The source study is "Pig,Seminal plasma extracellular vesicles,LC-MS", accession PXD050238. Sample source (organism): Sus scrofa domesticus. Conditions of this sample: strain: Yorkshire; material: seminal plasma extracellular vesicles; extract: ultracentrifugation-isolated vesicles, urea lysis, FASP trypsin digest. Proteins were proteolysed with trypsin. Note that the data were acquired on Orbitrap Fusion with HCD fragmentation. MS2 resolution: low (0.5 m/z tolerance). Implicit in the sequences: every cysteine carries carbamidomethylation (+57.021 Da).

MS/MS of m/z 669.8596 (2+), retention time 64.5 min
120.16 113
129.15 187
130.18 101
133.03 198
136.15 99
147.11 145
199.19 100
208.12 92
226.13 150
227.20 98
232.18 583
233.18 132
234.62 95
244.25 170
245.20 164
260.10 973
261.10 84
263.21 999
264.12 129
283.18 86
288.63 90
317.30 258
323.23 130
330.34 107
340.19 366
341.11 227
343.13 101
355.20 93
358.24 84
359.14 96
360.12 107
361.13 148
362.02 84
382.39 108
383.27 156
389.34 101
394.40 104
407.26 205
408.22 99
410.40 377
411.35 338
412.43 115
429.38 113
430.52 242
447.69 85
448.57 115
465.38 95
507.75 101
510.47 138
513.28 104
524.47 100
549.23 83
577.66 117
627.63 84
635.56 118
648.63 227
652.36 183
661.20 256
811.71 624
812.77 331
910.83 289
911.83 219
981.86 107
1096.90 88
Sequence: ENNAVYAFLGLK
Posterior probability: 99%
Chemical formula: C62H95N15O18
Calculated monoisotopic mass: 1337.6980 Da
Observed mass: 1337.705 Da
Residues whose order the peaks leave open: E1-N2
Marked peaks: 147.11 y1, 260.10 y2, 317.30 y3, 430.52 y4, 577.66 y5, 648.63 y6, 811.71 y7, 910.83 y8, 981.86 y9, 244.25 b2, 358.24 b3, 429.38 b4, 226.13 b2-H2O, 340.19 b3-H2O, 510.47 b5-H2O, 330.34 a3, 661.20 precursor-H2O^2, 120.16 immonium F, 136.15 immonium Y, 812.77 y7 iso1